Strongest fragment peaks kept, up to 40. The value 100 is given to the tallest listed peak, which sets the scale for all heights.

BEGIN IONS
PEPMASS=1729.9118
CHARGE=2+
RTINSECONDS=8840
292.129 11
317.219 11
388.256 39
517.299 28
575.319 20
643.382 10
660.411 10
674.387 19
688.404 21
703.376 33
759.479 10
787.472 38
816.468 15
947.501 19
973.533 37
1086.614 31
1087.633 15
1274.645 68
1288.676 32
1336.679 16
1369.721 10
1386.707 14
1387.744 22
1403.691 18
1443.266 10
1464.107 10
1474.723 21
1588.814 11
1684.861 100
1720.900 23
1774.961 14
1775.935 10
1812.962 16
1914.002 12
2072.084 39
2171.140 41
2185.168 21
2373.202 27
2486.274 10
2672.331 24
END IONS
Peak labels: y3 +GIK = 317.219 | y4 +A = 388.256 | y5 +E = 517.299 | y6 +W = 703.376 | y7 +L = 816.468 | y8 +M = 947.501 | y11 +PTE = 1274.645 | y12 +E = 1403.691 | y13 +A = 1474.723 | y15 +PI = 1684.861 | y16 +K = 1812.962 | y17 +T = 1914.002 | y19 +GT = 2072.084 | y20 +V = 2171.140 | y22 +SD = 2373.202 | y23 +I = 2486.274 | y25 +GE = 2672.331 | y25^2+ = 1336.679 | b5 = 575.319 | b6 +L = 688.404 | b7 +V = 787.472 | b9 +GE = 973.533 | b10 +I = 1086.614 | b12 +SD = 1288.676 | b13 +V = 1387.744 | b17 = 1774.961 | b21 = 2185.168 | b13-H2O = 1369.721 | a6 = 660.411 | a7 = 759.479 | precursor-H2O^2+ = 1720.900 | int(YQ) = 292.129
Leading candidate: LGLYQLVGEISDVGTTKPIAEPTEMLWEAGIK
How sure: 99%
PTMs: none
Chemical formula: C157H252N36O49S
Intensity explained: 89%
Bonds covered: 19 of 31
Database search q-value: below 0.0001
Neutral mass: 3457.809 Da
Order not fixed by the main ion series: L1-Q5, G8-E9, S11-D12, G14-T15, P18-I19, P22-E24, G30-K32

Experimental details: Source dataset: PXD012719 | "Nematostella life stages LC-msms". Derived from Nematostella vectensis. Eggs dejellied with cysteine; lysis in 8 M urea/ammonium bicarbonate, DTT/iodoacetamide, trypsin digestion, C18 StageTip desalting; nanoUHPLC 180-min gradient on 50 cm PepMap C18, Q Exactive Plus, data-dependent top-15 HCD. Digestion of the proteins employed trypsin. Method used for fragmentation: HCD.